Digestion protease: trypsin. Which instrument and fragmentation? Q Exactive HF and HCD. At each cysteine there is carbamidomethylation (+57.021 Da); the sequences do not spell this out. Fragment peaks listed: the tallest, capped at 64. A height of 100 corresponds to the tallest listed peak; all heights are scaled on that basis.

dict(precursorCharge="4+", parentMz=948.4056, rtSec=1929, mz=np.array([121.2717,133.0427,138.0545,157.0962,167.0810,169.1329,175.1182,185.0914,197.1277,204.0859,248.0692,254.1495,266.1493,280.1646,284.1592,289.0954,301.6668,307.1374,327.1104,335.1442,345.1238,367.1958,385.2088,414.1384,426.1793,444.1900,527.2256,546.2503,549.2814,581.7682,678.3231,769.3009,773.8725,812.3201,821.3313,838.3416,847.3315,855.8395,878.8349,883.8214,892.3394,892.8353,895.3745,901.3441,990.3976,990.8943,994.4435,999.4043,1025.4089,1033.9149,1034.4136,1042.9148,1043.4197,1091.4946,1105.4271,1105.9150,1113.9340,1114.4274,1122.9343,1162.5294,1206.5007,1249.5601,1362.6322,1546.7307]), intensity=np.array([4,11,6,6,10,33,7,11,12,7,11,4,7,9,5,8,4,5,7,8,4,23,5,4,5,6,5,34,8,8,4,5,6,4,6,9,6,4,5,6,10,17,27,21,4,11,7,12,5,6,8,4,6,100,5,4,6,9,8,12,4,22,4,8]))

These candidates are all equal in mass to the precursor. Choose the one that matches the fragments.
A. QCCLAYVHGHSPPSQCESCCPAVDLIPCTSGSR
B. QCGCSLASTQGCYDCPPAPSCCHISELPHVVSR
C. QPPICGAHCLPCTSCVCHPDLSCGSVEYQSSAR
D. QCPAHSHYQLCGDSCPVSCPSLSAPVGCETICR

The answer is D.

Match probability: 99%
Fragment matches: 175.12 [y1 +R] | 335.14 [y2 +C] | 549.28 [y4 +TI] | 678.32 [y5 +E] | 895.37 [y7 +GC] | 994.44 [y8 +V] | 1091.49 [y9 +P] | 546.25 [y9^2] | 1162.53 [y10 +A] | 581.77 [y10^2] | 1249.56 [y11 +S] | 1362.63 [y12 +L] | 1546.73 [y14 +PS] | 773.87 [y14^2] | 289.10 [b2 +QC] | 821.33 [b14^2] | 901.34 [b15^2 +C] | 999.40 [b17^2 +PV] | 1042.91 [b18^2 +S] | 1122.93 [b19^2 +C] | 769.30 [b13-NH3^2] | 812.32 [b14-H2O^2] | 892.34 [b15-H2O^2] | 892.84 [b15-NH3^2] | 990.40 [b17-H2O^2] | 990.89 [b17-NH3^2] | 1033.91 [b18-H2O^2] | 1034.41 [b18-NH3^2] | 1113.93 [b19-H2O^2] | 1114.43 [b19-NH3^2] | 157.10 [int. VG] | 167.08 [int. PS-H2O] | 169.13 [int. PV-CO] | 185.09 [int. PS] | 197.13 [int. PV] | 248.07 [int. SC] | 254.15 [int. PVG] | 266.15 [int. PVS-H2O] | 284.16 [int. PVS] | 327.11 [int. SCP-H2O] | 345.12 [int. SCP] | 385.21 [int. PSLS] | 444.19 [int. SCPV] | 133.04 [immonium C(cam)] | 1043.42 [b18^2+i]